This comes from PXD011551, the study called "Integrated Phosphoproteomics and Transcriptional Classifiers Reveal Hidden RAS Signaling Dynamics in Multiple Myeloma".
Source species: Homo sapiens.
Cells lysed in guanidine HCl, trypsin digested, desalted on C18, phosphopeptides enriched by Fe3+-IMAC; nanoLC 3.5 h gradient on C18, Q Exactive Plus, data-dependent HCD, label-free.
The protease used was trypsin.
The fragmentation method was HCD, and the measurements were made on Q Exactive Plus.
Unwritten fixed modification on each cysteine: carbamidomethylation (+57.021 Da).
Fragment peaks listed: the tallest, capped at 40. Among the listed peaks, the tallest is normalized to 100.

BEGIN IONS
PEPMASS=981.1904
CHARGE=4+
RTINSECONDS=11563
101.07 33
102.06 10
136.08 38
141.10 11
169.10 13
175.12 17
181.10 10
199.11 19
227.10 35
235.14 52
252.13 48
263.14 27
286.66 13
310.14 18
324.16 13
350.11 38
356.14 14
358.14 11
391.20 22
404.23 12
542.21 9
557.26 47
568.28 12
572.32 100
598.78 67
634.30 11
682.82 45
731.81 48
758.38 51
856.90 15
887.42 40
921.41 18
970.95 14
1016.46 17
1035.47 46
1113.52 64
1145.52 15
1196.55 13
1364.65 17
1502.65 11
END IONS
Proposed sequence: YVQPPEMIGPMRPEQFSDEVEPAT[Phospho]PEEGEPATQR
Probability correct: 0.90
Precursor mass error: +1.3 ppm
Intensity explained: 82%
Order not fixed by the main ion series: Y1-V2, P4-E21, P22-T24, G28-E29, P30-A31, T32-Q33
Annotated peaks: 175.12 is y1, 404.23 is y3, 572.32 is y5, 286.66 is y5^2, 758.38 is y7, 887.42 is y8, 1016.46 is y9, 1113.52 is y10, 557.26 is y10^2, 731.81 is y13^2, 263.14 is b2, 391.20 is b3, 1196.55 is y11-98, 598.78 is y11-98^2, 634.30 is y12-98^2, 1364.65 is y13-98, 682.82 is y13-98^2, 235.14 is a2, 141.10 is int PA-28, 169.10 is int PA, 199.11 is int PE-28, 227.10 is int PE, 324.16 is int PPE, 350.11 is int PAT[Phospho], 356.14 is int PEE, 358.14 is int PEM, 542.21 is int PEEGE, 568.28 is int PPEMI, 101.07 is imm Q, 102.06 is imm E, 136.08 is imm Y